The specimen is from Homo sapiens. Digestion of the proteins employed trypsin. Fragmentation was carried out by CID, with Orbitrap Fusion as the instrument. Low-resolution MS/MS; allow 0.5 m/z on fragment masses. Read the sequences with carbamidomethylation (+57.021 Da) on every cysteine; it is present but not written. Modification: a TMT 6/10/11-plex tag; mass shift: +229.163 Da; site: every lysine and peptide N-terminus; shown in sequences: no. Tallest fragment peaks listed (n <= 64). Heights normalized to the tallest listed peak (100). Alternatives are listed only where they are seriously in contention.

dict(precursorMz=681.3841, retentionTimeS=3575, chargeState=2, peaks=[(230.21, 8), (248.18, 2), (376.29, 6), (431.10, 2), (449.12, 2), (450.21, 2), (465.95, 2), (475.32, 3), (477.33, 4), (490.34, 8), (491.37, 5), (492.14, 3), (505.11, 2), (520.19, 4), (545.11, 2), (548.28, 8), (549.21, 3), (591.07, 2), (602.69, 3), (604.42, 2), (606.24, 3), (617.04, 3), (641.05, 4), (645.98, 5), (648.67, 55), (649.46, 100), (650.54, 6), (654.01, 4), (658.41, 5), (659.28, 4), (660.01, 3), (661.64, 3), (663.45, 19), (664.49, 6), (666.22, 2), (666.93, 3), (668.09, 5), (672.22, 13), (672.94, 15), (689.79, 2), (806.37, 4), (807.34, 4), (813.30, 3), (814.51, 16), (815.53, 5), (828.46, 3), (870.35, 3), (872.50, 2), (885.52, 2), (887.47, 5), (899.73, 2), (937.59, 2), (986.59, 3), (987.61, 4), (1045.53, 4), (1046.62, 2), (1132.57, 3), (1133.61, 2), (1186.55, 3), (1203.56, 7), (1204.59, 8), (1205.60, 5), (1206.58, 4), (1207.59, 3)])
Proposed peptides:
  SCAPNQVK: 95%
Modifications: only the fixed ones; Monoisotopic mass: 1360.7539 Da; Share of listed intensity explained: 18%; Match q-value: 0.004; Species: Homo sapiens; Measured neutral mass: 1360.754 Da; Residues the ladder does not order: P4-Q6
Ions assigned: y1 at 376.29 | y2 at 475.32 | y5 at 814.51 | y6 at 885.52 | y7 at 1045.53 | b2 at 477.33 | b3 at 548.28 | b6 at 887.47 | b7 at 986.59 | b6-NH3 at 870.35 | p-H2O^2 at 672.22 | b3 iso1 at 549.21 | y5 iso1 at 815.53 | y7 iso1 at 1046.62